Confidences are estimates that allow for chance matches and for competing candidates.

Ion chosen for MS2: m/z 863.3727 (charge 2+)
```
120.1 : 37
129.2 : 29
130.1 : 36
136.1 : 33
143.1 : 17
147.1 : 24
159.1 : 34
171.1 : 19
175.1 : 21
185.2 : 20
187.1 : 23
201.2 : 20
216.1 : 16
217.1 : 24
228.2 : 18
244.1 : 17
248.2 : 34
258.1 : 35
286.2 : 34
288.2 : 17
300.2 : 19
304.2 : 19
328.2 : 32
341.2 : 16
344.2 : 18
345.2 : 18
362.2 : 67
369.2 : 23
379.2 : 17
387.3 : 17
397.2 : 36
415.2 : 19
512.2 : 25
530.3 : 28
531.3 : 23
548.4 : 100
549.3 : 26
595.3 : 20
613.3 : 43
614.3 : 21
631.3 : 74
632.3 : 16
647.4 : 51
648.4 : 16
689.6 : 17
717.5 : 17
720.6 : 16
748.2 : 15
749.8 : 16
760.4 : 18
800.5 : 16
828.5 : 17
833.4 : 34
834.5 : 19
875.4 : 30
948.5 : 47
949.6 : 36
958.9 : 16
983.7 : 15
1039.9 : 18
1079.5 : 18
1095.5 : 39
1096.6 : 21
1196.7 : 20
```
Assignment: [-17.0265]-QDTSDTFDWVWNTK
ID confidence: almost certain, 99%
PTMs: cyclisation to pyroglutamate on the N-terminus
Precursor error: -0.6 ppm
Backbone bonds with an ion: 11 of 13
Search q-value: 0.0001
Protein's organism: Exaiptasia diaphana
Measured neutral mass: 1724.731 Da
Residues the ladder does not order: Q1-T3
Labelled peaks:
immonium F 120.1
y1-H2O 129.2
y1-NH3 130.1
y1 147.1
immonium W 159.1
y2 248.2
a3 300.2
b3 328.2
y3-H2O 344.2
y3-NH3 345.2
y3 362.2
b4-H2O 397.2
b4 415.2
b5-H2O 512.2
b5 or y4-H2O 530.3
y4 548.4
y4 iso1 549.3
b6-H2O 613.3
b6 631.3
b6 iso1 632.3
y5 647.4
y5 iso1 648.4
b7-H2O 760.4
y6 833.4
y6 iso1 834.5
b8-H2O 875.4
y7 948.5
y7 iso1 949.6
b9 1079.5
y8 1095.5
y8 iso1 1096.6
y9 1196.7

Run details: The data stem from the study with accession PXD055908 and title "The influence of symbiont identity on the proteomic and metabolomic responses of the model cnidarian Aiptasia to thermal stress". Sample source (organism): Exaiptasia diaphana. Experimental condition: material: host tissue fraction (symbionts removed). Digestion: trypsin. Acquisition: HCD on Orbitrap Fusion Lumos. Fragment tolerance: 0.5 m/z.